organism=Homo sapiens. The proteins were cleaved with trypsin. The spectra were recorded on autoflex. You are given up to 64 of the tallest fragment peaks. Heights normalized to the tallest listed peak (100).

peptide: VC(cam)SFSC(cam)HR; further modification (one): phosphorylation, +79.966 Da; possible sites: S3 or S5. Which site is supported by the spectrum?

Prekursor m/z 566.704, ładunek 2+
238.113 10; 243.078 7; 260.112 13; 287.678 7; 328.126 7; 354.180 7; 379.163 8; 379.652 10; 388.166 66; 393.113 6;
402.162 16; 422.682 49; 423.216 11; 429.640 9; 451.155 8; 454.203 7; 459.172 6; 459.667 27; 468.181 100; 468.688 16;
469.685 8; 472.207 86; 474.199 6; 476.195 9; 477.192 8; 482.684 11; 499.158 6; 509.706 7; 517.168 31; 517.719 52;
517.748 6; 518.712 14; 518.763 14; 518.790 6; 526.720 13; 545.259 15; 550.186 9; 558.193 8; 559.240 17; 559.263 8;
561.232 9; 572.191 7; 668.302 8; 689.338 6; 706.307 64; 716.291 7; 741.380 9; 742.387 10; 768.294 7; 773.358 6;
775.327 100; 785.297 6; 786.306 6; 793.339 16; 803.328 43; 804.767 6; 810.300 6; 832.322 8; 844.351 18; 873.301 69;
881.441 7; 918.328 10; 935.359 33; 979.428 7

site: S3 | peptide: VC(cam)S(ph)FSC(cam)HR. Agreement with y4 at 559.240 and y5 at 706.307 is found for S3 but not for S5.

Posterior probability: 99%
Annotated peaks: 472.207 is y3, 559.240 is y4, 706.307 is y5, 873.301 is y6, 517.168 is y7 2+, 775.327 is y6-H3PO4, 388.166 is y6-H3PO4 2+, 935.359 is y7-H3PO4, 468.181 is y7-H3PO4 2+, 476.195 is b4-H3PO4, 517.719 is prec-H3PO4 2+, 558.193 is prec-NH3 2+